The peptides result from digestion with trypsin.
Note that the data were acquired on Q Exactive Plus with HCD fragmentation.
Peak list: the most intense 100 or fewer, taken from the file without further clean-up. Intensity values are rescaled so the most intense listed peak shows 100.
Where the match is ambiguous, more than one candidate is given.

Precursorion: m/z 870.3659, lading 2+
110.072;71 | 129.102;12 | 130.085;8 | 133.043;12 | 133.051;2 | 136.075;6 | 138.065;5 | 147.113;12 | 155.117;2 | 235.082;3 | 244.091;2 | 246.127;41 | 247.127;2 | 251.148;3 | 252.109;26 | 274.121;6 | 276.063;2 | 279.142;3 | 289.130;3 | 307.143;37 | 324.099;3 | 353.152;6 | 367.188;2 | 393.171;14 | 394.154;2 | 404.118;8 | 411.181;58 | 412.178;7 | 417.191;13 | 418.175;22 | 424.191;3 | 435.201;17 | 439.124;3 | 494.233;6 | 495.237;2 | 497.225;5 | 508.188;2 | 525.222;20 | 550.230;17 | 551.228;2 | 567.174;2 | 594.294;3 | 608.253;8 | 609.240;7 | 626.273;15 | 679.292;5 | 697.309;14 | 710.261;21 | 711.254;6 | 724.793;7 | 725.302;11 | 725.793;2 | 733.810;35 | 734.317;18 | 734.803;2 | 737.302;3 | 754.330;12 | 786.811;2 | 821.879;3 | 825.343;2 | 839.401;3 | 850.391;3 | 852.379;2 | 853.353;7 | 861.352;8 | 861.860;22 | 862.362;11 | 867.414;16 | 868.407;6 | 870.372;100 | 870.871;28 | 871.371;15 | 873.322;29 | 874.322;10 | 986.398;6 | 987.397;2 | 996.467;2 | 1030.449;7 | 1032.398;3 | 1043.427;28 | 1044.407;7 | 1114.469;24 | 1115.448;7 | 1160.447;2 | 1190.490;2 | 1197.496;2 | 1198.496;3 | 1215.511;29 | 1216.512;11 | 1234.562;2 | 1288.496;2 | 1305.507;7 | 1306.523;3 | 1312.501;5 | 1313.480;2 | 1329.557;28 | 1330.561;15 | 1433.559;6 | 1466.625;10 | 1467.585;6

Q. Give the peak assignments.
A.
- imm(H), 110.072
- y1-H2O, 129.102
- y1-NH3, 130.085
- a1, 133.043
- imm(Y), 136.075
- y1, 147.113
- int DQ, 244.091
- a2, 246.127
- int IH, 251.148
- int HN, 252.109
- b2, 274.121
- int C(cam)D, 276.063
- y2-H2O, 289.130
- y2, 307.143
- int YC(cam), 324.099
- b3-H2O, 393.171
- b3, 411.181
- y3-H2O, 417.191
- y3-NH3, 418.175
- int HNTA, 424.191
- y3, 435.201
- a4, 497.225
- b4, 525.222
- y4, 550.230
- y10++, 608.253
- b5-NH3, 609.240
- b5, 626.273
- b6-H2O, 679.292
- b6, 697.309
- y5, 710.261
- y12-NH3++, 725.302
- y12++, 733.810
- y12++ isotope, 734.317
- b7-NH3, 737.302
- b7, 754.330
- b8-NH3, 850.391
- parent-NH3++, 861.860
- parent-NH3++ isotope, 862.362
- b8, 867.414
- parent++, 870.372
- parent++ isotope, 870.871
- parent++ 2nd isotope, 871.371
- y6, 873.322
- y6 isotope, 874.322
- y7, 986.398
- y7 isotope, 987.397
- y8, 1043.427
- y9, 1114.469
- y10-H2O, 1197.496
- y10-NH3, 1198.496
- y10, 1215.511
- y10 isotope, 1216.512
- b11-NH3, 1288.496
- y11, 1329.557
- y11 isotope, 1330.561
- y12, 1466.625

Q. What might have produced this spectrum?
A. C(cam)IHNTAGIYC(cam)DQC(cam)K, probability 0.99